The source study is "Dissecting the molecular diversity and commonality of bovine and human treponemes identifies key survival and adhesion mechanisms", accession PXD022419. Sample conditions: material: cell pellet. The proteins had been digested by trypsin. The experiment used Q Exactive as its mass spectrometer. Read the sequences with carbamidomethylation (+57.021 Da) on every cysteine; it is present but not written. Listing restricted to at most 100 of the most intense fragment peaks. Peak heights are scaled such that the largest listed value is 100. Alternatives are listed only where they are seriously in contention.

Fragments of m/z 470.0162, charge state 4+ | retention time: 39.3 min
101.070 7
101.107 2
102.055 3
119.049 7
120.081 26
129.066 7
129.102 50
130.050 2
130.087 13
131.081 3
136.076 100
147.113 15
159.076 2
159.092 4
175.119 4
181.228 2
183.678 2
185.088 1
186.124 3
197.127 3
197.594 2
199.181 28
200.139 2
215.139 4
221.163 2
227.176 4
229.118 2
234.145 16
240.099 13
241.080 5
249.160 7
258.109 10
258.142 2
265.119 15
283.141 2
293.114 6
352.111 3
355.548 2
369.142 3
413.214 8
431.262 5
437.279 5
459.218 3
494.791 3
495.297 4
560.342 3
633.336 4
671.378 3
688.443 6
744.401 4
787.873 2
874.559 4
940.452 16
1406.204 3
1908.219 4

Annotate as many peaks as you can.
y1 +K (147.113) | y2 +S (234.145) | y5 +VNI (560.342) | y6 +K (688.443) | y8 2+ +GK (437.279) | y9 2+ +D (494.791) | y13 2+ (744.401) | b2 +LL (227.176) | y1-H2O (129.102) | y1-NH3 (130.087) | y12-NH3 2+ (671.378) | a2 (199.181) | int(GK) (186.124) | int(ID) (229.118) | int(EQ-H2O) (240.099) | int(EQ) (258.109) | int(YE-CO) (265.119) | int(YE) (293.114) | immonium Q (101.070) | immonium K (101.107) | immonium E (102.055) | immonium Y (136.076)

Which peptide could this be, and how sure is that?
LLYEQEIDGKKVNISK [99%]

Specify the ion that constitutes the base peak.
m/z 136.076: immonium Y, the immonium ion of tyrosine.